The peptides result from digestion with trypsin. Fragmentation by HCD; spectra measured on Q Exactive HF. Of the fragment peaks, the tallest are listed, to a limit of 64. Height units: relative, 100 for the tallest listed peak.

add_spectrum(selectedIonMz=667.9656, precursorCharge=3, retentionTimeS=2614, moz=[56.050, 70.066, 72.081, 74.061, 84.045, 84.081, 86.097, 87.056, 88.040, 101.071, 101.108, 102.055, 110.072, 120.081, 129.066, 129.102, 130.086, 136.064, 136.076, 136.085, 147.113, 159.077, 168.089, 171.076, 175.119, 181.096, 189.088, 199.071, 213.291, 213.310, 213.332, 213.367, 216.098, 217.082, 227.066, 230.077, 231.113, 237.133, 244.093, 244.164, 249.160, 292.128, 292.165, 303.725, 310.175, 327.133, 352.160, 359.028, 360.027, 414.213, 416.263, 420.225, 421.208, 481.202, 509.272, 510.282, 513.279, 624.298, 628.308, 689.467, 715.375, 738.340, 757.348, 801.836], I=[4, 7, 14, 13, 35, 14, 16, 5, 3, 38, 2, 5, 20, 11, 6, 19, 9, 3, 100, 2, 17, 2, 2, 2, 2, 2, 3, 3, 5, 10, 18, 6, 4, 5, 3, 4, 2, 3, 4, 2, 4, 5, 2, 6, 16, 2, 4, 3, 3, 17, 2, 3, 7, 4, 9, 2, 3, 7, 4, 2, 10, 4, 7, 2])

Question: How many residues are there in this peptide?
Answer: Peptide length = 16 residues.

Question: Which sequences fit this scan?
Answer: YLHVDEYQDTNDAQYK 0.99

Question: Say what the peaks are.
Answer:
- 147.113: y1
- 74.061: y1++
- 310.175: y2
- 509.272: y4
- 624.298: y5
- 738.340: y6
- 414.213: b3
- 513.279: b4
- 628.308: b5
- 757.348: b6
- 129.102: y1-H2O
- 130.086: y1-NH3
- 292.165: y2-H2O
- 420.225: y3-H2O
- 421.208: y3-NH3
- 249.160: a2
- 189.088: int(DT-CO)
- 199.071: int(DT-H2O)
- 216.098: int(TN)
- 217.082: int(DT)
- 230.077: int(ND)
- 237.133: int(HV)
- 244.093: int(QD)
- 292.128: int(YQ)
- 352.160: int(HVD)
- 481.202: int(HVDE)
- 72.081: Imm-V
- 84.045: Imm-E-H2O
- 84.081: Imm-K-NH3
- 86.097: Imm-L/I
- 87.056: Imm-N
- 88.040: Imm-D
- 101.071: Imm-Q
- 101.108: Imm-K
- 102.055: Imm-E
- 110.072: Imm-H
- 136.076: Imm-Y

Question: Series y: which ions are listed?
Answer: y1, y2, y4, y5 and y6.

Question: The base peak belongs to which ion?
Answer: m/z 136.076 is assigned as Imm-Y, that is, the immonium ion of tyrosine.

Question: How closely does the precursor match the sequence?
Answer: From the calculated m/z, 667.9657, an error of -0.1 ppm follows.